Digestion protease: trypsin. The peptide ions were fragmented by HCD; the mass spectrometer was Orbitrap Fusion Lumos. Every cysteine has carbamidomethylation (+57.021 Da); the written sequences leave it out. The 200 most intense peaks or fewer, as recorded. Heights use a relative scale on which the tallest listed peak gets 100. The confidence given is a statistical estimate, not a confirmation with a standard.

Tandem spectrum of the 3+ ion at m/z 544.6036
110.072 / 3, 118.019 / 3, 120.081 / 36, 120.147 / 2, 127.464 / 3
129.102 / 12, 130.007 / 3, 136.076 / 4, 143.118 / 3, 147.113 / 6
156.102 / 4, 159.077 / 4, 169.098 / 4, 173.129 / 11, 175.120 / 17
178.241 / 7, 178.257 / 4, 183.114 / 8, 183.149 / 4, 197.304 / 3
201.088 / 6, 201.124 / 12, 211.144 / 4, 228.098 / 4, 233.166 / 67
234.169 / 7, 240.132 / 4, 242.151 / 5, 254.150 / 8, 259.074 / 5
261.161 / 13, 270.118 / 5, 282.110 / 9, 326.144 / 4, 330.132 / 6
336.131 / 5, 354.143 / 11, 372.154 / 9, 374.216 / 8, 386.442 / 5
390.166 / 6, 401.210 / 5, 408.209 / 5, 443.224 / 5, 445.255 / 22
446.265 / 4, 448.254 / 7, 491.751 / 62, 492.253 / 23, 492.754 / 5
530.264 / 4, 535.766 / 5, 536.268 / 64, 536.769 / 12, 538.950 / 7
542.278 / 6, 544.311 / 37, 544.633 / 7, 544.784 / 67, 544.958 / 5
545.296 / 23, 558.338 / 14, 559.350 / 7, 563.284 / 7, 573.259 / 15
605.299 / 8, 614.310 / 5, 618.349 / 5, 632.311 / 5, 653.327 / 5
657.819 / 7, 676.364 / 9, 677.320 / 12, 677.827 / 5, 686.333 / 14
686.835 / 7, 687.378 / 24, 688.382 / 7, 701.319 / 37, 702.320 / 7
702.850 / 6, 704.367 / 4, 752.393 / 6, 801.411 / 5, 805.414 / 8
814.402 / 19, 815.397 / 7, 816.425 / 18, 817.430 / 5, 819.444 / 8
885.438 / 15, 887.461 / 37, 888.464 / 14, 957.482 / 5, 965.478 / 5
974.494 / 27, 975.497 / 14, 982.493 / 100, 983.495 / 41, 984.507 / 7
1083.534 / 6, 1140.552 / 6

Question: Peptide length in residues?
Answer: The peptide is 15 residues long.

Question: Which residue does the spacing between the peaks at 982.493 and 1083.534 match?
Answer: Taking the difference yields 101.041, in agreement with threonine (T), residue mass 101.048.

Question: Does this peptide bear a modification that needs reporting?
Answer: No modification to report.

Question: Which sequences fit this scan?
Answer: FLGSSGTPAIQCTHR 99%

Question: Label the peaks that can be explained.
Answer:
- y1, 175.120
- y4, 573.259
- y5, 701.319
- y6, 814.402
- y7, 885.438
- y7^2, 443.224
- y8, 982.493
- y8^2, 491.751
- y9, 1083.534
- y9^2, 542.278
- y12^2, 657.819
- y13^2, 686.333
- b2, 261.161
- y11-18^2, 605.299
- y13-18^2, 677.320
- b7-18, 632.311
- a2, 233.166
- int(GT), 159.077
- int(PA), 169.098
- int(IQ), 242.151
- H immonium, 110.072
- F immonium, 120.081
- a2 M+1, 234.169
- y8^2 M+1, 492.253
- y8^2 M+2, 492.754
- y13-18^2 M+1, 677.827
- y13^2 M+1, 686.835
- y5 M+1, 702.320
- y8 M+1, 983.495
- y8 M+2, 984.507
Another precursor seems to contribute: LSAEEIAAQR, 2+, precursor 544.29. Ions: b2 201.124, y3 374.216, y4 445.255, y5 558.338, y6 687.378, y7 816.425, y8 887.461, y9 974.494